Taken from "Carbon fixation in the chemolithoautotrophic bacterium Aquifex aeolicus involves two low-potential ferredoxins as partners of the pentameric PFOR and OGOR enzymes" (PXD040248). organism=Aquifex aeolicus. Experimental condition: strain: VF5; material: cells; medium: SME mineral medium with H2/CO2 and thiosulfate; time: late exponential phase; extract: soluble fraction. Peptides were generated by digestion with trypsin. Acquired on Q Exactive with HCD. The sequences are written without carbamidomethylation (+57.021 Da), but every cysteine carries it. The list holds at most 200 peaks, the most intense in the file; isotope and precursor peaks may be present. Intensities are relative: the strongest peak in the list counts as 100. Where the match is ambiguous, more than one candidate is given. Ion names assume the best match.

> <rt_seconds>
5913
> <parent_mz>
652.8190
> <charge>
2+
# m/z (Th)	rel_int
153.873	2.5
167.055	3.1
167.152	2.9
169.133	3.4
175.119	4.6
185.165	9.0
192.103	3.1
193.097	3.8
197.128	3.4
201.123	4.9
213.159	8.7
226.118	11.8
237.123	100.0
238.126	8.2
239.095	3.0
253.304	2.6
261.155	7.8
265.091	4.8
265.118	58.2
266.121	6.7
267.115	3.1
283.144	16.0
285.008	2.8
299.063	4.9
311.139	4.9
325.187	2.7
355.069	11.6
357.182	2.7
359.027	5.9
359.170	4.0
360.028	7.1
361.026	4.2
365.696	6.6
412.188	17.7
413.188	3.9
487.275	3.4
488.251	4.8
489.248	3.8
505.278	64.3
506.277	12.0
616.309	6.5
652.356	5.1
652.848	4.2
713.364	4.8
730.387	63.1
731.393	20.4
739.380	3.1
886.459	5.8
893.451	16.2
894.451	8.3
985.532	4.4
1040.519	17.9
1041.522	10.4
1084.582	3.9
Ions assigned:
226.118: PQ internal
237.123: a2
238.126: a2 13C
261.155: y2
265.118: b2
266.121: b2 13C
283.144: YF-28 internal
311.139: YF internal
357.182: y6-17(2+)
359.170: PFN internal
365.696: y6(2+)
412.188: b3
413.188: b3 13C
488.251: y4-17
505.278: y4
506.277: y4 13C
616.309: y5-17
713.364: y6-17
730.387: y6
731.393: y6 13C
893.451: y7
894.451: y7 13C
1040.519: y8
1041.522: y8 13C
Sequence: TYFYPQPFNK, 99%
PTMs: none
Formula: C65H85N13O16
Monoisotopic mass: 1303.6237 Da
Precursor mass error: -0.2 ppm
Explained intensity: 78%
Bond coverage: 5 of 9
Protein: N5-carboxyaminoimidazole ribonucleotide synthase (purK, O66608)
Location: 189-198
Species: Aquifex aeolicus
Observed mass: 1303.623 Da